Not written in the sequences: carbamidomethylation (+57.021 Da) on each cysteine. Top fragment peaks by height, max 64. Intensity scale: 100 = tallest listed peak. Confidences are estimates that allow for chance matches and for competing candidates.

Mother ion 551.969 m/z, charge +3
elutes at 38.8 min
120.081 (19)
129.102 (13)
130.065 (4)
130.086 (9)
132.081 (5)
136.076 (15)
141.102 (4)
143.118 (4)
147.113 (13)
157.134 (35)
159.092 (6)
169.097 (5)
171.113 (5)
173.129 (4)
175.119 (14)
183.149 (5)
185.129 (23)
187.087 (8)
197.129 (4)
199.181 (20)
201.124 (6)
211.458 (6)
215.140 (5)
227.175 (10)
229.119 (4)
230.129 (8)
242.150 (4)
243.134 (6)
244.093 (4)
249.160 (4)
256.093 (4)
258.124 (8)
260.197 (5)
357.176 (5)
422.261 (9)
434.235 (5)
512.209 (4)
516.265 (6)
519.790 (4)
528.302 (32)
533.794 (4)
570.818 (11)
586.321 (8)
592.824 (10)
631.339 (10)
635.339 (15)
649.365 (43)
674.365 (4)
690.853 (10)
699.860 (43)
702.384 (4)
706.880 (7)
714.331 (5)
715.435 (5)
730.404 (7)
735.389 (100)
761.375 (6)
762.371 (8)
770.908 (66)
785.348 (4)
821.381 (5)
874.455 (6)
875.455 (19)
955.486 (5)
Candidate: LAGDLEPDRLNALTR, very strong, 99%
Modifications: none; Share of listed intensity explained: 50%; Bond coverage: 8 of 14; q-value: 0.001; Observed mass: 1652.885 Da; Residues the ladder does not order: P7-D8, R9-T14
Fragment ions:
y13^2	735.389
y14^2	770.908
y11^2	649.365
a2	157.134
y9^2	528.302
b2	185.129
y1	175.119
y10^2	592.824
y7^2	422.261
y12^2	706.880
internal LE	243.134
internal DL-28	201.124
b4	357.176
internal LT	215.140
internal LT-18	197.129
y9-17^2	519.790
internal DL	229.119
internal AGD	244.093
b3	242.150

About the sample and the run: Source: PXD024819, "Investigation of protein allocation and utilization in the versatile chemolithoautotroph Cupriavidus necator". The biological source of the sample is Cupriavidus necator H16. Enzyme: trypsin. Fragmentation by HCD; spectra measured on Q Exactive HF.